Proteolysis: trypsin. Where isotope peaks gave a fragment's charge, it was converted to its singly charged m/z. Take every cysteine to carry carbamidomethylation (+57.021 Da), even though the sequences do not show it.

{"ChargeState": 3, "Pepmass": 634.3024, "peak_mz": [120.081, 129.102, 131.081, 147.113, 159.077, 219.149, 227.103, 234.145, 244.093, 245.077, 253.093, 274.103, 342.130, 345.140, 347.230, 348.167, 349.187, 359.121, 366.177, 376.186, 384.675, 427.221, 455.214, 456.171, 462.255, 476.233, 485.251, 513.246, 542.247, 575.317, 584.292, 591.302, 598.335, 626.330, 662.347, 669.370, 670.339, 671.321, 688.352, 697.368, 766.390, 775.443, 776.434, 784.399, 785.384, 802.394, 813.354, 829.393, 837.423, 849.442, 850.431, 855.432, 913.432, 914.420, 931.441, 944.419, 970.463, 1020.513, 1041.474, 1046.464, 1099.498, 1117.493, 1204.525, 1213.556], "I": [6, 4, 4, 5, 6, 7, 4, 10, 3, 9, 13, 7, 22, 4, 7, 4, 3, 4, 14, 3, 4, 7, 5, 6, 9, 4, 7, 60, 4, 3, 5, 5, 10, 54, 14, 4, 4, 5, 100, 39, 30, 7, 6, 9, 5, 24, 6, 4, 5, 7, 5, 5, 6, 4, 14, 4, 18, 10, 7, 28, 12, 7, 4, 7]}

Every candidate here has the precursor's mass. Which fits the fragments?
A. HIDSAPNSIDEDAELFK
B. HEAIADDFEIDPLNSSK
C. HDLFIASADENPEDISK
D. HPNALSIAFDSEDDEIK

Answer C: HDLFIASADENPEDISK.

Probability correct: 99%
Fragment annotation: 120.08 F immonium, 129.10 y1-H2O, 131.08 AS-CO internal, 147.11 y1, 159.08 AS internal, 227.10 PE internal, 234.15 y2, 244.09 EN internal, 245.08 DE internal, 253.09 b2, 274.10 SAD internal, 342.13 PED internal, 345.14 ASAD internal, 347.23 y3, 348.17 b3-H2O, 349.19 b6++, 359.12 DEN internal, 366.18 b3, 376.19 DLF internal, 455.21 PEDI internal, 456.17 DENP internal, 462.26 y4, 485.25 a4, 513.25 b4, 542.25 PEDIS internal, 591.30 y5, 598.34 a5, 626.33 b5, 669.37 a6, 670.34 y6-H2O, 671.32 y6-NH3, 688.35 y6, 697.37 b6, 766.39 b7-H2O, 784.40 b7, 802.39 y7, 837.42 b8-H2O, 855.43 b8, 913.43 y8-H2O, 931.44 y8, 970.46 b9, 1046.46 y9, 1099.50 b10, 1117.49 y10, 1204.53 y11, 1213.56 b11